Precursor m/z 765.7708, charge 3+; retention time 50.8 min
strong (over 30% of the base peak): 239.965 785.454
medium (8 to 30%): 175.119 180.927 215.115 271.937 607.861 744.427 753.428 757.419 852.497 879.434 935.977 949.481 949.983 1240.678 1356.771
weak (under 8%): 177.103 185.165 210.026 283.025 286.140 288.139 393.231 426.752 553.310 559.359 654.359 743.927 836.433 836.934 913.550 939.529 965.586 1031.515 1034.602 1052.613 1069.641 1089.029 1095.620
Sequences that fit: {"RLPADTVVLSMGVK(carb)PEVTLAR": 0.75}
Peak assignments: y1 (175.119); MGV internal (288.139); y7++ (393.231); b8++ (426.752); b5 (553.310); y5 (559.359); b6 (654.359); b7 (753.428); y7 (785.454); b8 (852.497); y8-NH3 (939.529); b9 (965.586); b10-H2O (1034.602); b10 (1052.613); y10-NH3 (1095.620); b12 (1240.678)

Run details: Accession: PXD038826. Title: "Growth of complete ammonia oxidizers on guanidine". This sample is of Candidatus Nitrospira inopinata origin. The peptides come from proteins digested with trypsin. Mass spectrometer: Q Exactive HF. Fragmentation method: HCD.